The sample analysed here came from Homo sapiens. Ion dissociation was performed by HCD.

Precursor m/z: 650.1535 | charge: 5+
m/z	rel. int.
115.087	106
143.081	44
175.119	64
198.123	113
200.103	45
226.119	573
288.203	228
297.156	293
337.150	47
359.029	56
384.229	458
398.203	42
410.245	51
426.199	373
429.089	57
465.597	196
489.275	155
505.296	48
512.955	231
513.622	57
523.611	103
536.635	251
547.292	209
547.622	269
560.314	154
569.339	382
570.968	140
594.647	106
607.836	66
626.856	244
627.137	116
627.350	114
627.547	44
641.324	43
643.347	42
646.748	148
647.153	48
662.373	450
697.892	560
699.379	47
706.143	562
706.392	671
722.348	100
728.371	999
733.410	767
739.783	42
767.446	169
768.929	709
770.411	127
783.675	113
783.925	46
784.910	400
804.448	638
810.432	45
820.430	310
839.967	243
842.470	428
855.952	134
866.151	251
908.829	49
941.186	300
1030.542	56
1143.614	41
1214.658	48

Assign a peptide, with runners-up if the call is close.
* PQAEPQAPGRPTAPGLAAAAAADKLEPPRELR | 99%

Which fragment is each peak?
728.37 = b15++, 733.41 = y13++, 768.93 = y14++, 804.45 = y15++, 226.12 = b2, 697.89 = y12++, 384.23 = y6++, 662.37 = y11++, 842.47 = y25+++, 784.91 = b16++, 569.34 = y9++, 426.20 = b4, 820.43 = b17++, 941.19 = y28+++, 297.16 = b3, 536.64 = y15+++, 866.15 = y26+++, 626.86 = y10++, 839.97 = y16++, 512.96 = y14+++, 288.20 = y2, 465.60 = y12+++, 767.45 = y6, 489.28 = y13+++, 560.31 = y16+++, 646.75 = parent-NH3^5, 855.95 = b18++, 198.12 = a2, 115.09 = internal AA-CO, 722.35 = b7, 175.12 = y1, 908.83 = y27+++, 505.30 = y8++, 200.10 = internal QA, 143.08 = internal AA, 398.20 = a4

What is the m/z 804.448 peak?
m/z 804.448 is labelled y15++, which refers to the last 15 residues (AAAAADKLEPPRELR), charge 2+.